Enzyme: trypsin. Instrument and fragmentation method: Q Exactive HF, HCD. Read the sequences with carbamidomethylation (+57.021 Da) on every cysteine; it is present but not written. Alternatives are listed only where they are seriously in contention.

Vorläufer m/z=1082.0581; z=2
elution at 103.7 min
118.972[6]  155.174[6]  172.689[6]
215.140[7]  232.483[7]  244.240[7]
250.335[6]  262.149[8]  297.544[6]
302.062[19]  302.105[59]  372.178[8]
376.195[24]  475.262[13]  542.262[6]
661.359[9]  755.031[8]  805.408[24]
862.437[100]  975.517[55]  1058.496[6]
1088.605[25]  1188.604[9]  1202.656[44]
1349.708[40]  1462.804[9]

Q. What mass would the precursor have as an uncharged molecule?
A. 2162.102 Da; that is (m/z − 1.00728) times 2.

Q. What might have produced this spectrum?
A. IEENSQLFNLLGGSSVVNSR
Confidence in the match: 99%

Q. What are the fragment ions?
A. 862.437 = y9, 975.517 = y10, 1202.656 = y12, 1349.708 = y13, 1088.605 = y11, 376.195 = y3, 805.408 = y8, 475.262 = y4, 1188.604 = b10, 1462.804 = y14, 661.359 = y6, 262.149 = y2, 372.178 = b3, 215.140 = a2, 1058.496 = b9-NH3

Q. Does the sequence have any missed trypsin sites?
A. No, none.

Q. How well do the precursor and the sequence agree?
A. Calculated m/z 1082.0557 implies an error of +2.3 ppm.